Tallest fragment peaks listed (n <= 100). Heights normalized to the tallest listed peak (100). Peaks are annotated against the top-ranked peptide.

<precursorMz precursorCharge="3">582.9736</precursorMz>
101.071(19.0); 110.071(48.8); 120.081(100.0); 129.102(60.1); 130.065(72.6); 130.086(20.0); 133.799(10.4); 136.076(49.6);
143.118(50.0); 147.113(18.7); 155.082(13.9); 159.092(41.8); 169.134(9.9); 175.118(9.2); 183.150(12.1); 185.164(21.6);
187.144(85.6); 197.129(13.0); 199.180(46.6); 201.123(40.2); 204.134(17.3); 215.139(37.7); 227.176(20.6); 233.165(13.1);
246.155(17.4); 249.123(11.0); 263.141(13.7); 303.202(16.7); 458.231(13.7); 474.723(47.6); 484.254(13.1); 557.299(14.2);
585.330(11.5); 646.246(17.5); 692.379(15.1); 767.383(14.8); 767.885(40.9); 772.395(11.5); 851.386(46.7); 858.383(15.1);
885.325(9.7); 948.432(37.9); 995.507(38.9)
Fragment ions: imm. F 120.08; y1-H2O 129.10; y1-NH3 130.09; y1 147.11; imm. W 159.09; a2 199.18; y2 204.13; b2 227.18; y3 303.20; y9(2+) 474.72; internal-PGDNFD 646.25; y8 851.39; y9 948.43
Leading candidate: IILTWTAPGDNFDVGK
Match confidence: 0.90
PTMs: none; Calculated monoisotopic mass: 1745.8988 Da; Precursor error: +0.1 ppm; Matched intensity: 40%; Cleavages seen: 6 of 15; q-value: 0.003; Protein: Calcium-activated chloride channel regulator 4 (CLCA4, Q14CN2); Residues: 770-785; Taxon: Homo sapiens; Observed mass: 1745.899 Da; Residues whose order the peaks leave open: L3-A7, G9-D13

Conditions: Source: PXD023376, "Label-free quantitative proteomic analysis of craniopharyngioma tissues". Sample species: Homo sapiens. Label-free proteomic comparison of the two craniopharyngioma subtypes, adamantinomatous (ACP) and papillary (PCP), using frozen tumor tissue. Six ACP and six PCP tumors were each analysed by single-run LC-MS/MS to find subtype-associated protein changes. Experimental condition: material: tumor tissue; clinical group: papillary craniopharyngioma. The digestion used trypsin. Fragment spectra were generated by HCD and measured on Q Exactive Plus.